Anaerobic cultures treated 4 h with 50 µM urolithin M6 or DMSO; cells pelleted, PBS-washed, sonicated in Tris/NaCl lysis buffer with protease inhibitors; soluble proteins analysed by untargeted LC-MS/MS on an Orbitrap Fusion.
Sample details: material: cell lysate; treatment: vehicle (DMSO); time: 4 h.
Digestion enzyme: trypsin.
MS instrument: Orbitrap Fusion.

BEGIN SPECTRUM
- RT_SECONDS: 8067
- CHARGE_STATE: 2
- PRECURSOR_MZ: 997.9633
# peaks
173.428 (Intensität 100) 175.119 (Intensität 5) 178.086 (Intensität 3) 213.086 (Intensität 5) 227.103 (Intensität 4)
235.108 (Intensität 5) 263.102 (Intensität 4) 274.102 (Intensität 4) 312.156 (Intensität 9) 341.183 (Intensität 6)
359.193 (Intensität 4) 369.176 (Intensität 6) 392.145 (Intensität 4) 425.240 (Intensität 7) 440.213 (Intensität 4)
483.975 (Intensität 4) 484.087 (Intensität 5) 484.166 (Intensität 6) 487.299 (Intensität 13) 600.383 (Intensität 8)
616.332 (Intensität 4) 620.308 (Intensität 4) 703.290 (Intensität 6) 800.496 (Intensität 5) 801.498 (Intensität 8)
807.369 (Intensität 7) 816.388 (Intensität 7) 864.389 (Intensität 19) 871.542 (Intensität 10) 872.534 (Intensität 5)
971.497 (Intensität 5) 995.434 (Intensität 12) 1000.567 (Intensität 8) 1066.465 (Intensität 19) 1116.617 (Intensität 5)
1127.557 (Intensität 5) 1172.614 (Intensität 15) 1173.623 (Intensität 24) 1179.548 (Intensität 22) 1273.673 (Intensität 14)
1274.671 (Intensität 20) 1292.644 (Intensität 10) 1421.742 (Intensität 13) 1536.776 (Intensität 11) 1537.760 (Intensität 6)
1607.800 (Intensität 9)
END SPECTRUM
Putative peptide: DFEPDVIIAMGGGSAMDAAK, probability 90%
Calculated monoisotopic mass: 1993.9125 Da | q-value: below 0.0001 | Precursor neutral mass: 1993.912 Da
Fragment assignments: 807.369 = y(9), 864.389 = y(10), 995.434 = y(11), 1066.465 = y(12), 1179.548 = y(13), 1292.644 = y(14), 263.102 = b(2), 392.145 = b(3), 703.290 = b(6), 816.388 = b(7), 235.108 = a(2), 312.156 = int(PDV), 425.240 = int(PDVI)